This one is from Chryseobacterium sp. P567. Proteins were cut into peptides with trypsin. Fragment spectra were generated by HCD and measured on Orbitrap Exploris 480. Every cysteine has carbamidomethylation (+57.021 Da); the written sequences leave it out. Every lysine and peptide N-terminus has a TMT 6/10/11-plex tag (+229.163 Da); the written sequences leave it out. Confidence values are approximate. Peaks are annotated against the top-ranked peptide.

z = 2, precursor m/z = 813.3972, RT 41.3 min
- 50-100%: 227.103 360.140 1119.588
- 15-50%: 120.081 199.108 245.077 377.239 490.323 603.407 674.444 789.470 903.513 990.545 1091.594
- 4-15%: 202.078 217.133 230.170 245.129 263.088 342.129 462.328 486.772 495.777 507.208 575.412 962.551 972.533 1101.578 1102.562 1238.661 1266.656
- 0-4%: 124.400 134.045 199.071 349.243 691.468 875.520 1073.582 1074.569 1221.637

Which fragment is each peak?
immonium F 120.081
y1 134.045
internal PE-CO 199.108
internal FP-CO 217.133
internal PE 227.103
tag ion 230.170
y2-H2O 245.077
internal FP 245.129
y2 263.088
y3-H2O 342.129
a1 349.243
y3 360.140
b1 377.239
a2 462.328
b2 490.323
y4 507.208
a3 575.412
b3 603.407
b4 674.444
b5 789.470
a6 875.520
b6 903.513
a7 962.551
b7-H2O 972.533
b7 990.545
a8 1091.594
b8-H2O 1101.578
b8-NH3 1102.562
b8 1119.588
a9 1238.661
b9 1266.656

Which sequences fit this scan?
FLLADNSEFPED
Estimated probability: 0.99
Alternatives: none found

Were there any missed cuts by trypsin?
Zero.